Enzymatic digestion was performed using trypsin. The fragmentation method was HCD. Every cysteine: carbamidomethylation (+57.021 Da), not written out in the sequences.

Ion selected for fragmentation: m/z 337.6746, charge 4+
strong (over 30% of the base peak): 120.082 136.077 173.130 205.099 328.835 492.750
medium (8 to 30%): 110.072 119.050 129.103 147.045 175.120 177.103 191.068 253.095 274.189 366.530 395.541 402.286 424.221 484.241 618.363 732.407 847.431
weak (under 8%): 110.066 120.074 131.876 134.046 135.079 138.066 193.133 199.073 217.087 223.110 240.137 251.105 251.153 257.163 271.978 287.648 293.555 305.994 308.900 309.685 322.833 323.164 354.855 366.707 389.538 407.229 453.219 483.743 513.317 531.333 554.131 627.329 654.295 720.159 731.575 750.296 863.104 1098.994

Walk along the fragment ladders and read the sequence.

For precursor m/z 337.6746 and charge 4+: neutral mass 1346.669 Da.

The y-ion series, read from the C-terminus, with a start of 19.018 (water plus a proton):
y1 175.120: +156.102 = R
y2 274.189: +99.069 = V
y3 402.286: +128.097 = K
y4 531.333: +129.047 = E
y5 618.363: +87.030 = S
y6 732.407: +114.044 = N
y7 847.431: +115.024 = D
From the end of the y ladder to the whole peptide (MH+): 500.25 = a stretch that the mass alone does not identify

Combined: [500.25 Da]DNSEKVR. These steps give only the mass of each gap.

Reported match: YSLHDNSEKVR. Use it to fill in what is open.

- YSLH: calculated 500.238, observed 500.25
Calculated mass 1346.658 Da; observed 1346.669 Da.

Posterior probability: 99%
Peak labels: 110.072 H immonium, 136.077 Y immonium, 175.120 y1+, 193.133 y3-NH3++, 223.110 a2+, 251.105 b2+, 251.153 int LH, 253.095 int HD, 257.163 y2-NH3+, 274.189 y2+, 309.685 y5++, 328.835 y8+++, 366.530 y9+++, 366.707 y6++, 395.541 y10+++, 402.286 y3+, 424.221 y7++, 483.743 y8-H2O++, 484.241 y8-NH3++, 492.750 y8++, 513.317 y4-H2O+, 531.333 y4+, 618.363 y5+, 732.407 y6+, 847.431 y7+